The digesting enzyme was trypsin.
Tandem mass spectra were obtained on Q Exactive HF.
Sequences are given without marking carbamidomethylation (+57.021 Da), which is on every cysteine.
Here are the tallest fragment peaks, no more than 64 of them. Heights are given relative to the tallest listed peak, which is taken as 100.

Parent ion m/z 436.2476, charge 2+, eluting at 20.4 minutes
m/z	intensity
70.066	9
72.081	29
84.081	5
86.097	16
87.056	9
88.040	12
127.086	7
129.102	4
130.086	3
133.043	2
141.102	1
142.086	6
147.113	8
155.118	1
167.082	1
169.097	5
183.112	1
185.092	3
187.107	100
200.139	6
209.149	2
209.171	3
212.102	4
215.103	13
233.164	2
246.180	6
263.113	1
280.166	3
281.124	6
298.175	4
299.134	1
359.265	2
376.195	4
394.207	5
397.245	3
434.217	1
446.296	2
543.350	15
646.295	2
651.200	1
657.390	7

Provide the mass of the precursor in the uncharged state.
Multiplying (m/z − 1.00728) by 2 gives a neutral mass of 870.481 Da.

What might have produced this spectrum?
- DVNPSIVK, probability 99%

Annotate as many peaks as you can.
imm(P) (70.066) | imm(V) (72.081) | imm(K-NH3) (84.081) | imm(L/I) (86.097) | imm(N) (87.056) | a1 (88.040) | y1-H2O (129.102) | y1-NH3 (130.086) | y1 (147.113) | internal PS-H2O (167.082) | internal PS (185.092) | a2 (187.107) | internal NP (212.102) | b2 (215.103) | y2 (246.180) | internal PSI-H2O (280.166) | internal NPS-H2O (281.124) | internal PSI (298.175) | internal NPS (299.134) | y3 (359.265) | internal PSIV (397.245) | y4 (446.296) | y5 (543.350) | y6 (657.390)

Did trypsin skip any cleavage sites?
It has none.

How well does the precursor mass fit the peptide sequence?
Compared with the calculated m/z (436.2478), the error amounts to -0.5 ppm.